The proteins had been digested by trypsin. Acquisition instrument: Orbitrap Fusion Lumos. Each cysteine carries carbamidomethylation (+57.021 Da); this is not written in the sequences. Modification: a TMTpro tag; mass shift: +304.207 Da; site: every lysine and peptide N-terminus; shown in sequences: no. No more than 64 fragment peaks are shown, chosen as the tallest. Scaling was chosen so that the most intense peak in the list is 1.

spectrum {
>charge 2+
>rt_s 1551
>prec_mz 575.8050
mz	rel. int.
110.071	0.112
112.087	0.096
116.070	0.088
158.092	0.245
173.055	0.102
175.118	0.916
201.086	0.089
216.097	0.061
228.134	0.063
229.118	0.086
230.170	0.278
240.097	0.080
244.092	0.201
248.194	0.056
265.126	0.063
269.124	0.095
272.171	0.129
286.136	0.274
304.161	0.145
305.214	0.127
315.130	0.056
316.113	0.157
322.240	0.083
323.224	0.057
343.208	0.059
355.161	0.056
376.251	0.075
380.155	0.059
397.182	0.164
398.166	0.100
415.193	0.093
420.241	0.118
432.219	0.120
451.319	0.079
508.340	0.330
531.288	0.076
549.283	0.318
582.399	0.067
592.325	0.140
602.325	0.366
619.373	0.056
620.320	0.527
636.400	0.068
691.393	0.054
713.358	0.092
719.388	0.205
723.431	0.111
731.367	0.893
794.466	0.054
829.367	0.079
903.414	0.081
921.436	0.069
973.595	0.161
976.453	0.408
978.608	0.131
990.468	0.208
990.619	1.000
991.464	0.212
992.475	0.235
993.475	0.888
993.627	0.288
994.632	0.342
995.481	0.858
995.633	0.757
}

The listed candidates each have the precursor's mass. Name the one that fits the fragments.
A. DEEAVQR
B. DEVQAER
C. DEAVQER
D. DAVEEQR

Select C (DEAVQER). b and y ions matched: 5 for A, 6 for B, 10 for C and 5 for D.

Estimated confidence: 99%
Fragment assignments: 175.118 [y1]; 304.161 [y2]; 432.219 [y3]; 531.288 [y4]; 602.325 [y5]; 731.367 [y6]; 420.241 [b1]; 549.283 [b2]; 620.320 [b3]; 719.388 [b4]; 158.092 [y1-17]; 415.193 [y3-17]; 713.358 [y6-18]; 592.325 [a3]; 691.393 [a4]; 112.087 [imm. R-17]; 305.214 [whole tag]